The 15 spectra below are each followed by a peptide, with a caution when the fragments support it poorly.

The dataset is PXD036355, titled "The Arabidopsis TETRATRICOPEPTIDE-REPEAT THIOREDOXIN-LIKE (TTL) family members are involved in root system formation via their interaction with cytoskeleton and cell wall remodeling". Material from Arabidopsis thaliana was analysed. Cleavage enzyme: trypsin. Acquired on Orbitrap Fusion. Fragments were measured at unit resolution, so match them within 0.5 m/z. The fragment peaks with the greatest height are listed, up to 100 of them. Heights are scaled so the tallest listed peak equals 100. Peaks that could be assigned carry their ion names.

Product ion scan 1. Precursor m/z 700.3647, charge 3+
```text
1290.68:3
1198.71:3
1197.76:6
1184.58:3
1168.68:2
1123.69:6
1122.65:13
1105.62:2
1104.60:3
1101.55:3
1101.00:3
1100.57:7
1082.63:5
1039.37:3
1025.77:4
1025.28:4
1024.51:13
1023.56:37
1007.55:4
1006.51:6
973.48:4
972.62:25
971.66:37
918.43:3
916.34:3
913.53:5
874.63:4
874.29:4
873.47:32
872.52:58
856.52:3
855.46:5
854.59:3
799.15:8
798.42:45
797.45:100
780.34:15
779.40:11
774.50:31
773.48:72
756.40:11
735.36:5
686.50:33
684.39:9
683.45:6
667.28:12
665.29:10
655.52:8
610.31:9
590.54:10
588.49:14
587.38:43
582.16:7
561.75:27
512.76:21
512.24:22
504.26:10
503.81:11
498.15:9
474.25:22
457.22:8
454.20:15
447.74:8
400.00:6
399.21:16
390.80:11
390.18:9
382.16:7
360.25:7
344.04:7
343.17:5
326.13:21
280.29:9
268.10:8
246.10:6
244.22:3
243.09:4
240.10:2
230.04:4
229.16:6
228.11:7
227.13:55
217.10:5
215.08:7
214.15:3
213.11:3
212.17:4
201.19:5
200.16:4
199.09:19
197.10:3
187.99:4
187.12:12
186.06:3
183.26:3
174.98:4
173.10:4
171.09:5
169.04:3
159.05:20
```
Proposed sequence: unknown

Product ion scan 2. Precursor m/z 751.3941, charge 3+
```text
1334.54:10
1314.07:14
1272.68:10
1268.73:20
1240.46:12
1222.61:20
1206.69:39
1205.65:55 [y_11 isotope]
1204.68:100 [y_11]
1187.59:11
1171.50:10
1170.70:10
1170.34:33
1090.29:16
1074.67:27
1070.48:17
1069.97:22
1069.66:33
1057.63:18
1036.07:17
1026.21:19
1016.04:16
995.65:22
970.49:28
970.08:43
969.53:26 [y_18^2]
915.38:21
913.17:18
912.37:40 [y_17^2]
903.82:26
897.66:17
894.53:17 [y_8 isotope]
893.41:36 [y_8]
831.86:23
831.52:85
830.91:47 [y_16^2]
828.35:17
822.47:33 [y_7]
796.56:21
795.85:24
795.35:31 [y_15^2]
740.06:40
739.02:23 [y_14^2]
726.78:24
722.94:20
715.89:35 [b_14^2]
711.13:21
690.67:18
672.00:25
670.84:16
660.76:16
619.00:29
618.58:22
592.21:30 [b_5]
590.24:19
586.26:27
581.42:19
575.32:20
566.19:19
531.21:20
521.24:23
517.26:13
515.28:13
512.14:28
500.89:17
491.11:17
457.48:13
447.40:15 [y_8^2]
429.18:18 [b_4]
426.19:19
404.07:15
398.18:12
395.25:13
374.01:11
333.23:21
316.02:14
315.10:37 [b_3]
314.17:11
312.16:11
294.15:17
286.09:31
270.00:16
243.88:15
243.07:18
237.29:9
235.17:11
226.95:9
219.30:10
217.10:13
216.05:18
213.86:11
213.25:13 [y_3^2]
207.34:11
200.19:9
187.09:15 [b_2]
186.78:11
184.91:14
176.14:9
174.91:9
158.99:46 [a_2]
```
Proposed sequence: N[Deamidated]AQNYAIGSKPLTAALNVYSR - 0.85 or NAQN[Deamidated]YAIGSKPLTAALNVYSR - 0.10
These differ only in where the modification sits.
Modifications: deamidation on N1
Error: +0.3 ppm

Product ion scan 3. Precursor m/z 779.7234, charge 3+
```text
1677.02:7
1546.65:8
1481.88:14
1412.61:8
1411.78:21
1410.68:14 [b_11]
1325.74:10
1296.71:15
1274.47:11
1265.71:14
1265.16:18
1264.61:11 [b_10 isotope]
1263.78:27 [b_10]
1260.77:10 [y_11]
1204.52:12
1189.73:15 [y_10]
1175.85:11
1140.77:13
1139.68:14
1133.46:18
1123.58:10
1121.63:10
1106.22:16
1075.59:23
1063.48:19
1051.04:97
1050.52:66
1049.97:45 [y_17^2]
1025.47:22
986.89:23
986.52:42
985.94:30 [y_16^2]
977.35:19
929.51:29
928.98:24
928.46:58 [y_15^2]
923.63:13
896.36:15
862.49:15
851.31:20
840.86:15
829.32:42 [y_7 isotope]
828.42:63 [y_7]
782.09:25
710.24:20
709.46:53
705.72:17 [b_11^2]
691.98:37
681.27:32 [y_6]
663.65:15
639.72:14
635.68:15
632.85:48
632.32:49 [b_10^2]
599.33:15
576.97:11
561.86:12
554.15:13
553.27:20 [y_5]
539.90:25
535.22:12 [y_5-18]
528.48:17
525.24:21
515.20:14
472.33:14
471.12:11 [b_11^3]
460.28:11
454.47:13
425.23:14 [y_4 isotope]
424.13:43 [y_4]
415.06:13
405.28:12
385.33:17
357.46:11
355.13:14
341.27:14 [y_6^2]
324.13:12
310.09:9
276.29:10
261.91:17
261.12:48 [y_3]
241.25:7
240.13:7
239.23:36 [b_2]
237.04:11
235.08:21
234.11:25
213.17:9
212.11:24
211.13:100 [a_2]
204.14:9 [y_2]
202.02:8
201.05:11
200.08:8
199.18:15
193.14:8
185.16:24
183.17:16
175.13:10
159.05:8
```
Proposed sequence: [Delta:H(2)C(2)]-IVKDFREYADFVFQEYGGK - 0.80

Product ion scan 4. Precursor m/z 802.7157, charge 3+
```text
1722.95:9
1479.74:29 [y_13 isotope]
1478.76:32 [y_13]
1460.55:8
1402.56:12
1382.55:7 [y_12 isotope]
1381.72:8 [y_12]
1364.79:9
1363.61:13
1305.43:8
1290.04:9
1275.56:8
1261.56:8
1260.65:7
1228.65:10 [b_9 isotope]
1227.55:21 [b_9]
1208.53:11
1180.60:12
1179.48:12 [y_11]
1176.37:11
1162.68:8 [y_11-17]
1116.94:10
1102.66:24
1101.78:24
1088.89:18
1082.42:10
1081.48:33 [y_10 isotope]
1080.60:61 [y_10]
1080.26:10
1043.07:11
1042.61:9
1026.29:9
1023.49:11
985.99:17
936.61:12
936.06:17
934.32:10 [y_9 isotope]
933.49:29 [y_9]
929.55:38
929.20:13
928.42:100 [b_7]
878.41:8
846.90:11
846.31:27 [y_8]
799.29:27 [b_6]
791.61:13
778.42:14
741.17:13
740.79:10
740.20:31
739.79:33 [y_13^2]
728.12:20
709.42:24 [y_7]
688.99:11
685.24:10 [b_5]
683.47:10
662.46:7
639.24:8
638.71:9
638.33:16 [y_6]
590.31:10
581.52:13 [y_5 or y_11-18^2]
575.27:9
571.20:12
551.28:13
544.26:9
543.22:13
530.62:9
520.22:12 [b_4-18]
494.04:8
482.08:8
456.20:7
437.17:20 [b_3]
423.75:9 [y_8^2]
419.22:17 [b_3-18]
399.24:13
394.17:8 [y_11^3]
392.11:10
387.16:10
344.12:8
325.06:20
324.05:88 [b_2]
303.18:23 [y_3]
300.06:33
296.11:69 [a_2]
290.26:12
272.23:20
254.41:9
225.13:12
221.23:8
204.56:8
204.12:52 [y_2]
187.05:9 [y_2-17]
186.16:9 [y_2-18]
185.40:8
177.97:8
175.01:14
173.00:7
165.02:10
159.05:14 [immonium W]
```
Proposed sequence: HWITFNEPW[Oxidation]VFSHAGYDVGK - 0.50 or HWITFNEP[Oxidation]WVFSHAGYDVGK - 0.20
These differ only in where the modification sits.

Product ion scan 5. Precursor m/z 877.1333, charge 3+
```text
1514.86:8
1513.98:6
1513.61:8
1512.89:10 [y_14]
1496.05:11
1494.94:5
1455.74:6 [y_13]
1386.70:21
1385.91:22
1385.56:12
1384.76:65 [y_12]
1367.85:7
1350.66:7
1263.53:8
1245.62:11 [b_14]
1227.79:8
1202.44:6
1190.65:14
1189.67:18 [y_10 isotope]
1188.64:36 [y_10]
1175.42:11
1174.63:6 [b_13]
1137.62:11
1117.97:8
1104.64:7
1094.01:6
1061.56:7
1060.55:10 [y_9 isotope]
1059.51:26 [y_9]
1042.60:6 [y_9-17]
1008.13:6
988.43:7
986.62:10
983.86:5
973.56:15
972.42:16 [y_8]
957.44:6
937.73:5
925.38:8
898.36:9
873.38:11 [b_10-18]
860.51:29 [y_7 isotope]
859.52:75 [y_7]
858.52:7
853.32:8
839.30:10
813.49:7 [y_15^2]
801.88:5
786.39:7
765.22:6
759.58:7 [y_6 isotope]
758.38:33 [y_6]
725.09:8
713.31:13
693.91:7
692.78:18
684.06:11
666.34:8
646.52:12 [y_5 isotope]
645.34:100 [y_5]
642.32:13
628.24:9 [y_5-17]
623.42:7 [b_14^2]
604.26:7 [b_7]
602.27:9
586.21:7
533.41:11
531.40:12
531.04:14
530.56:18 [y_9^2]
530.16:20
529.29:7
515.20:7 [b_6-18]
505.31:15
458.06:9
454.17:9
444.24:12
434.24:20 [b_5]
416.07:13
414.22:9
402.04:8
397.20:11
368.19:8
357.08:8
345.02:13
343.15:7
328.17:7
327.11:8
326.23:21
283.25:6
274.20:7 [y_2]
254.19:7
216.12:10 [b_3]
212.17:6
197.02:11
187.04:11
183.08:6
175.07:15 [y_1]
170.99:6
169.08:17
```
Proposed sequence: GASFAVADATLLGAPVESLTLNQ[Deamidated]QVR - 0.45 or GASFAVADATLLGAPVESLTLN[Deamidated]QQVR - 0.40 or GASFAVADATLLGAPVESLTLNQQ[Deamidated]VR - 0.15
These differ only in where the modification sits.

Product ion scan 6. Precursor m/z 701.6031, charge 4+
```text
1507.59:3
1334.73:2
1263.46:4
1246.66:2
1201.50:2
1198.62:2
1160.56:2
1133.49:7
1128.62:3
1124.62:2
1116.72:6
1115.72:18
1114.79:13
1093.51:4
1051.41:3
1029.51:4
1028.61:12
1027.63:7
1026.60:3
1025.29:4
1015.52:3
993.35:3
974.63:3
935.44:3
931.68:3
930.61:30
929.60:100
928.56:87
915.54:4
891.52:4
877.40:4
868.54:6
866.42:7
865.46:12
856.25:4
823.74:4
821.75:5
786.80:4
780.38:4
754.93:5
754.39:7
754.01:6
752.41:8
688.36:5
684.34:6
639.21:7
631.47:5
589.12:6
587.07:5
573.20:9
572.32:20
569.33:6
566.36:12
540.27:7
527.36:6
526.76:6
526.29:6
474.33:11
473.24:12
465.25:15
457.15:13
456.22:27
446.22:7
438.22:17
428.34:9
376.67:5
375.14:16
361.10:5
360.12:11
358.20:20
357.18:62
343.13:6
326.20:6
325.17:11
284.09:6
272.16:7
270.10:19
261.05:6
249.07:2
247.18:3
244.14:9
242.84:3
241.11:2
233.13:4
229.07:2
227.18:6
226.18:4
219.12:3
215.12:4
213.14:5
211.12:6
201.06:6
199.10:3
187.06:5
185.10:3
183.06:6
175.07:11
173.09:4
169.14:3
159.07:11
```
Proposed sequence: no reliable match

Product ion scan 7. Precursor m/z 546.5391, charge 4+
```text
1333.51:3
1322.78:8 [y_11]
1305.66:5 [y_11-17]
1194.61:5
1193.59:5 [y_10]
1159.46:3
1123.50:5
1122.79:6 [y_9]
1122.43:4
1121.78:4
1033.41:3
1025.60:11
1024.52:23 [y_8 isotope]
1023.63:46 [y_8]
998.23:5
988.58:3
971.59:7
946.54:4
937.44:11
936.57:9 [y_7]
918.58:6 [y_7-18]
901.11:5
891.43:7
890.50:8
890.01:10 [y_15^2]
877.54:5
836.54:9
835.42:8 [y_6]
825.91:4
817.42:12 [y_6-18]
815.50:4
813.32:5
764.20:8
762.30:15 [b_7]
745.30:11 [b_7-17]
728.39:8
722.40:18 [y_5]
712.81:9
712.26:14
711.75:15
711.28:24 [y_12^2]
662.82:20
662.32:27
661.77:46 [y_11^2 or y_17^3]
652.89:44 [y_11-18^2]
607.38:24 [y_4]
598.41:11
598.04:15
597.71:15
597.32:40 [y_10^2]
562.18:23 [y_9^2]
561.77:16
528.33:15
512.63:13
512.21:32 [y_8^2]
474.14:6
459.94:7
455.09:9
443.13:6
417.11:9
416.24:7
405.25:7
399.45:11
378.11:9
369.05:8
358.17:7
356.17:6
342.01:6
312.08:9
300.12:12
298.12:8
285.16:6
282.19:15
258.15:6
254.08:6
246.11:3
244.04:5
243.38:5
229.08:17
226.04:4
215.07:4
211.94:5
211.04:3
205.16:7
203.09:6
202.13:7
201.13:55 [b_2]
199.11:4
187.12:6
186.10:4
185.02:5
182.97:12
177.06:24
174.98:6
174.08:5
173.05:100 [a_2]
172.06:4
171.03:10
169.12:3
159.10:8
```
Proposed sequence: SLGFNNEVEAVSTLDK[Carbamidomethyl]FKK - 0.40 or SLGFNNEVEAVSTLDKFK[Carbamidomethyl]K - 0.25 or SLGFNNEVEAVSTLDKFKK[Carbamidomethyl] - 0.05
These differ only in where the modification sits.

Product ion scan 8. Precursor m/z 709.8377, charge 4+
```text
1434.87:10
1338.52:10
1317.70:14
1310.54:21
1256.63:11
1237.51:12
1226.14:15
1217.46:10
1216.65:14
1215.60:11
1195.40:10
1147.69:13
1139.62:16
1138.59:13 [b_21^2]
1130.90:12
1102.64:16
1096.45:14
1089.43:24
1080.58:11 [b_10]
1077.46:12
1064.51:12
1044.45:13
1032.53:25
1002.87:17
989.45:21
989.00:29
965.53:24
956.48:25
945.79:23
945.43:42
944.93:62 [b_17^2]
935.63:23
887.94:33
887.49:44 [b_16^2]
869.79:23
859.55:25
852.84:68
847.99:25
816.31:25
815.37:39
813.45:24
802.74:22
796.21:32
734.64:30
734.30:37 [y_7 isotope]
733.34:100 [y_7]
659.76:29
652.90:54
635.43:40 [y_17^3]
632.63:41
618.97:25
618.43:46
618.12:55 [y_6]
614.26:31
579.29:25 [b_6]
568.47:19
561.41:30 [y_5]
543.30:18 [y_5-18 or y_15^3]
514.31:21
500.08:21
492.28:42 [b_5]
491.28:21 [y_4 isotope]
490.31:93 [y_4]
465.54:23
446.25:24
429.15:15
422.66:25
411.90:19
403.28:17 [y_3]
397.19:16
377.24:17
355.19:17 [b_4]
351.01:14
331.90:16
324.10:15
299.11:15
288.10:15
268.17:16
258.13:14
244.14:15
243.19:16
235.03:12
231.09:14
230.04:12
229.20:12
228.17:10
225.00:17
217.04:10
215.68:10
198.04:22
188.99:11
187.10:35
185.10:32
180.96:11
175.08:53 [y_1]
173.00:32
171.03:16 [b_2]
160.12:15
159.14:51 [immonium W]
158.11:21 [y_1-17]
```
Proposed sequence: IGIAHSPAWFEAH[Carbamidomethyl]DLADSQDGASIDR - 0.35 or IGIAHSPAWFE[Carbamidomethyl]AHDLADSQDGASIDR - 0.15 or IGIAHSPAWFEAHD[Carbamidomethyl]LADSQDGASIDR - 0.10 or IGIAHSPAWFEAHDLAD[Carbamidomethyl]SQDGASIDR - 0.05
These differ only in where the modification sits.

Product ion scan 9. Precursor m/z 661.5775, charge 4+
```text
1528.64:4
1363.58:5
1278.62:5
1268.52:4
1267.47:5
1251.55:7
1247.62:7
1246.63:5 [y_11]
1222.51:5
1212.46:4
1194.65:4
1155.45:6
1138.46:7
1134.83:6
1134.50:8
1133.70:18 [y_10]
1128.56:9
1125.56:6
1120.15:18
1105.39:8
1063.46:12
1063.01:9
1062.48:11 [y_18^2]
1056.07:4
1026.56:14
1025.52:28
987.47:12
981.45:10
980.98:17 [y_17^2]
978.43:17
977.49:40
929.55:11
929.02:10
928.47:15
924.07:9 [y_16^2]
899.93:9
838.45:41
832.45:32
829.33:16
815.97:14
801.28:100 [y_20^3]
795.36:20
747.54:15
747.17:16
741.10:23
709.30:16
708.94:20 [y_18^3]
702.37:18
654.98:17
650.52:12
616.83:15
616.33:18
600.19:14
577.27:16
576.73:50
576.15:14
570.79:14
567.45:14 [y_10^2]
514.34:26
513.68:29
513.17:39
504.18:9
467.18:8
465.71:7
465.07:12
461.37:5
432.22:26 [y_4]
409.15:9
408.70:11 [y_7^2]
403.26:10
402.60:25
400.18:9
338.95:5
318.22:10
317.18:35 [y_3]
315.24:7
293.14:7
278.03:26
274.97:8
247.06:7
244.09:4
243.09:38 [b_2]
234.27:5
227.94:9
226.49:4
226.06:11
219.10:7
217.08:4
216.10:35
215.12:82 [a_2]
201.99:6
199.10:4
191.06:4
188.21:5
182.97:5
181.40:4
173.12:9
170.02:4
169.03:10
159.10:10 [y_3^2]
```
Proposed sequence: LEYNYNSHNVYIMADKQKN[Deamidated]GIK - 0.95
Modifications: deamidation on N19
Error: +0.4 ppm
Organism: Aequorea victoria

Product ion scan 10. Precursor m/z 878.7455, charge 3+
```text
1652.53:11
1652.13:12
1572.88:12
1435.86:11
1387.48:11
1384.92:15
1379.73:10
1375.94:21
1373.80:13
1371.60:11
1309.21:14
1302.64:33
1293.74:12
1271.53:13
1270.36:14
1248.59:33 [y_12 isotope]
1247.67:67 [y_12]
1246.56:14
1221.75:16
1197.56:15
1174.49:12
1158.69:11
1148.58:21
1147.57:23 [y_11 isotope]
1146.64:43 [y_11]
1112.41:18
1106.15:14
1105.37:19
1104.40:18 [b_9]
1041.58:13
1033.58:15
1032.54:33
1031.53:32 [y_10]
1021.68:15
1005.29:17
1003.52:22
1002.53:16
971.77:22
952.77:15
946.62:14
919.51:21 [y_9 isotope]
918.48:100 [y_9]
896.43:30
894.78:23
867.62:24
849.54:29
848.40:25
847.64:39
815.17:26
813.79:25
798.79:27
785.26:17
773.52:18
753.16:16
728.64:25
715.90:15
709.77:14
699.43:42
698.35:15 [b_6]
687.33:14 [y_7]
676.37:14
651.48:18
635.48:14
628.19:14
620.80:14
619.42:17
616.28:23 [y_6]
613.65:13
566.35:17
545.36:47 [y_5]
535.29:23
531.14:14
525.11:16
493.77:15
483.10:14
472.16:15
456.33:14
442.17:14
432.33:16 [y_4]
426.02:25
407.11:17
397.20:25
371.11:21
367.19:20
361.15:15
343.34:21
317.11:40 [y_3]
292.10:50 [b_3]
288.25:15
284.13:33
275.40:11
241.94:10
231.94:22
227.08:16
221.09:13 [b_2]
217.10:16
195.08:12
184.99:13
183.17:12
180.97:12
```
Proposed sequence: GYAFC[Carbamidomethyl]VYQDPSVTDIAC[Carbamidomethyl]AALN[Deamidated]GIK - 0.99
Modifications: carbamidomethylation on C5, carbamidomethylation on C17 and deamidation on N21
Error: +0.2 ppm

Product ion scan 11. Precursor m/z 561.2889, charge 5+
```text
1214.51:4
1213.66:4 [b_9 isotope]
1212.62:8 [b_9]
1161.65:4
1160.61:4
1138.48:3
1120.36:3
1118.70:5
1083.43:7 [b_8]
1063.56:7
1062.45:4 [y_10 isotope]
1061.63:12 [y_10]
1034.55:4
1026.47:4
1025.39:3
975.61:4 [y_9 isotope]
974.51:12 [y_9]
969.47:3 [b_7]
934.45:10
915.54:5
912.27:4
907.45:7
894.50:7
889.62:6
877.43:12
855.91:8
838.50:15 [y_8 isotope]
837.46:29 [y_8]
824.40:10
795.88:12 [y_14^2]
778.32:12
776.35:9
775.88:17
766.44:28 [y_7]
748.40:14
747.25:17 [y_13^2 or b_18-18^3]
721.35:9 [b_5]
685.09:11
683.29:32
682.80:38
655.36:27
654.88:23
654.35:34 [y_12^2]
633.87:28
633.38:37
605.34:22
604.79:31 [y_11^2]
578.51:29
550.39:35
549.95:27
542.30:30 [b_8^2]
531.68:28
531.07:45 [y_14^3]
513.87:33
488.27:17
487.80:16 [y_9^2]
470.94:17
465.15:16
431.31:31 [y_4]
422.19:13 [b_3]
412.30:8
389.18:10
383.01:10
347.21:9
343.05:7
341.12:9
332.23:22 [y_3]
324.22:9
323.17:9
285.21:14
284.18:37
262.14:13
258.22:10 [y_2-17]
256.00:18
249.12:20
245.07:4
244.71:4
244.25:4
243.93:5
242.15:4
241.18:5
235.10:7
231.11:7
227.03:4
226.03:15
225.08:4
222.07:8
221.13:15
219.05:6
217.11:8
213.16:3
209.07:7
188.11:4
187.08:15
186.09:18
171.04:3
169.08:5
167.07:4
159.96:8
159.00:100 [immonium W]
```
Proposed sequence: [Carbamidomethyl]-VKHWITFNEPWVFSHAGYDVGKK - 0.45 or VK[Carbamidomethyl]HWITFNEPWVFSHAGYDVGKK - 0.15 or VKH[Carbamidomethyl]WITFNEPWVFSHAGYDVGKK - 0.10
These differ only in where the modification sits.

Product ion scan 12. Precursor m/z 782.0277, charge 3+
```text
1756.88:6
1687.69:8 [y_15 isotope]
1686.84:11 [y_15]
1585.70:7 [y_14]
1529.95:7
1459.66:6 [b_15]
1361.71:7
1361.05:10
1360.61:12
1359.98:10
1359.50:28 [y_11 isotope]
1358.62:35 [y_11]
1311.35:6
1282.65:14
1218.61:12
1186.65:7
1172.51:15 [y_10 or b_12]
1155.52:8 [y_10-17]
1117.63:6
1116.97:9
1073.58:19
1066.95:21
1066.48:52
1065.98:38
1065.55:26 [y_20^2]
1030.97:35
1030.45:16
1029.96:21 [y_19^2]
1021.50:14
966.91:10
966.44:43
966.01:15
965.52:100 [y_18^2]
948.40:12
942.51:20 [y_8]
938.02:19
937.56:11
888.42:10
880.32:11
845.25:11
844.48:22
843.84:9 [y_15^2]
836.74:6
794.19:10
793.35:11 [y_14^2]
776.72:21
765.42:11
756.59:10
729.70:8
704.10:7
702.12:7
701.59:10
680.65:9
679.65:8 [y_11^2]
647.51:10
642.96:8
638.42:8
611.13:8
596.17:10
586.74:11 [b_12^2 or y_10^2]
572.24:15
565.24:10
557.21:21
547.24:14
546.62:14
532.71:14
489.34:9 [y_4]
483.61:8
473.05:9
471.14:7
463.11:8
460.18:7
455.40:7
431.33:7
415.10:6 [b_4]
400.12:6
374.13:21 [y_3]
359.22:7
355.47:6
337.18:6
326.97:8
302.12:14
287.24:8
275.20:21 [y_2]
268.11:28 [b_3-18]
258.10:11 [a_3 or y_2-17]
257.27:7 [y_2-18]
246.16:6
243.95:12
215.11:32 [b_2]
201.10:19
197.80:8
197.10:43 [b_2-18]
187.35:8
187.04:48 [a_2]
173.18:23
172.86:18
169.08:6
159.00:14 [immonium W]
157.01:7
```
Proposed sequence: LTAEGGETGAVWDDGSH[Carbamidomethyl]DDVKK - 0.50 or LTAEGGETGAVWDDGSHD[Carbamidomethyl]DVKK - 0.20 or LTAEGGETGAVWDDGSHDD[Carbamidomethyl]VKK - 0.05
These differ only in where the modification sits.

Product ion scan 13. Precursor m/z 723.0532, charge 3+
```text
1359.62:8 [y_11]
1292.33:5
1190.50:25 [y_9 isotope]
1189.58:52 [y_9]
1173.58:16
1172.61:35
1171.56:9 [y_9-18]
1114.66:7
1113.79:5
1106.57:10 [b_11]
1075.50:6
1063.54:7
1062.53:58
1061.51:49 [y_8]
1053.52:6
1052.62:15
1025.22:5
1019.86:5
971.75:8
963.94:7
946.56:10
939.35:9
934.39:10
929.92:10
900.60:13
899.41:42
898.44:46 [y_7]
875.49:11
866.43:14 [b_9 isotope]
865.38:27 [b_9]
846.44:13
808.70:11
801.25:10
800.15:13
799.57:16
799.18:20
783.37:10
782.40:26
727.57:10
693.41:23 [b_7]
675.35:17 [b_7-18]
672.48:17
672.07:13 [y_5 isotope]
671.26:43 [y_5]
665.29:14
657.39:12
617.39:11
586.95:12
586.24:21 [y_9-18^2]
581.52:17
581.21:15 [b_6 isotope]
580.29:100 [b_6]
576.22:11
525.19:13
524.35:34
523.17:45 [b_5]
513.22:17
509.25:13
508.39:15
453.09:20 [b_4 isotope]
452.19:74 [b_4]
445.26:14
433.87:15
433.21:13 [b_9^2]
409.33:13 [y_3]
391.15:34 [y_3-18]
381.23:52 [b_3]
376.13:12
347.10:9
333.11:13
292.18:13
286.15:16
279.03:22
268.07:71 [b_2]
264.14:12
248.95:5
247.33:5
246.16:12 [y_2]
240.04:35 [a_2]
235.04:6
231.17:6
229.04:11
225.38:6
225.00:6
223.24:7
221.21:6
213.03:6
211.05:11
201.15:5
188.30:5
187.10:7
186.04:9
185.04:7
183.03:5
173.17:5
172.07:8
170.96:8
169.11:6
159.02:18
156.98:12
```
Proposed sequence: [Delta:H(2)C(2)]-IQLAAGIDGIQYVQFDYVK - 0.90
Modifications: an acetaldehyde adduct on the N-terminus
Error: +0.8 ppm

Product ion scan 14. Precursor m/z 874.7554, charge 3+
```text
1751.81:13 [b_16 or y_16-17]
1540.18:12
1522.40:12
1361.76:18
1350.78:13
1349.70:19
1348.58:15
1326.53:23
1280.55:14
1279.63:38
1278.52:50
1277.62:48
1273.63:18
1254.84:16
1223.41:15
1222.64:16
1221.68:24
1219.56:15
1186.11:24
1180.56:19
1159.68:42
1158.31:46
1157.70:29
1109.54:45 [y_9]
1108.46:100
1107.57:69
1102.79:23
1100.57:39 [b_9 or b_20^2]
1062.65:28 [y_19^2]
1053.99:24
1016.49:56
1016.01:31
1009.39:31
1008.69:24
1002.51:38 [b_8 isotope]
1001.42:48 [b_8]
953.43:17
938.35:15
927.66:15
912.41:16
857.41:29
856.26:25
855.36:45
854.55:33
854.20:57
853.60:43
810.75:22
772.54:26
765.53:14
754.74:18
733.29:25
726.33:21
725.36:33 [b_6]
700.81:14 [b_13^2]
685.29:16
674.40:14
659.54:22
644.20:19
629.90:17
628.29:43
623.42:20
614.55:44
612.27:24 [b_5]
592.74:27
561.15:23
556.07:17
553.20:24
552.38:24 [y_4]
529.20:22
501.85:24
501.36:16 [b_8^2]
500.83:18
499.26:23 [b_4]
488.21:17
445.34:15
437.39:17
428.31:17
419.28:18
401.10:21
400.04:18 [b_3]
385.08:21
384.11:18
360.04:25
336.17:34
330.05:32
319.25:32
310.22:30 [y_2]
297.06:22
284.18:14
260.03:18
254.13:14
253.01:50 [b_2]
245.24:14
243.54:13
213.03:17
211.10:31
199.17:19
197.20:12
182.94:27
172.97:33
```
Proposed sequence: DHM[Oxidation]VLLEFVTAAGITHGM[Oxidation]DELYK - 0.55 or DHM[Oxidation]VLLEFVTAAGITH[Oxidation]GMDELYK - 0.35
These differ only in where the modification sits.
Organism: Aequorea victoria

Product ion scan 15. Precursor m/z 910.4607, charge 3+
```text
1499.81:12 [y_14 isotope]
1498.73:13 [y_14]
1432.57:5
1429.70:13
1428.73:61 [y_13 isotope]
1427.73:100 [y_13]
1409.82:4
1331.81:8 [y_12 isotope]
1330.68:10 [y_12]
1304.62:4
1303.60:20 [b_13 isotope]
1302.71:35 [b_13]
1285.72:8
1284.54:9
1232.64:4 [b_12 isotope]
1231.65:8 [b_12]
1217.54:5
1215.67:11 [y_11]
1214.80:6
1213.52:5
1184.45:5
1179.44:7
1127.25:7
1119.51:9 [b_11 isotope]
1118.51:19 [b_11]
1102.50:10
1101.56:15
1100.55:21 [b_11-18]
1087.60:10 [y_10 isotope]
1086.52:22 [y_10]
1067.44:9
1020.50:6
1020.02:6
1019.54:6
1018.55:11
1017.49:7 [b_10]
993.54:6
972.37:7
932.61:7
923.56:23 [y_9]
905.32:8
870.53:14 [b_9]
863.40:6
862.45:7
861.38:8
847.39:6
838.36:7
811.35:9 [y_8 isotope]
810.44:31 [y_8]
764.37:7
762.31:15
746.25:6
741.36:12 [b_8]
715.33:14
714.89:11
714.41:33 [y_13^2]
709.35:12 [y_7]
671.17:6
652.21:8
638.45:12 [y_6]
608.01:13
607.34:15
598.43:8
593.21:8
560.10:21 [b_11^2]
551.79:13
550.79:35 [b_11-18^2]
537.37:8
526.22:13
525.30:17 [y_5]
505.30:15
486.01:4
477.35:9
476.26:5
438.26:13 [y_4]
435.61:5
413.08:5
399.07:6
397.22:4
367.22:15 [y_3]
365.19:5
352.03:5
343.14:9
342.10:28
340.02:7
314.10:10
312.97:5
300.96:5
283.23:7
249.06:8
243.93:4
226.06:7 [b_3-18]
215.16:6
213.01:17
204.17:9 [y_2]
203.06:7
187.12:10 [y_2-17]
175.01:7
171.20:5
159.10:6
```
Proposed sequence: GSVGPK[Carbamidomethyl]SAEFTLAPDEYITALSAYGK - 0.65 or GSVGPKSAE[Carbamidomethyl]FTLAPDEYITALSAYGK - 0.15
These differ only in where the modification sits.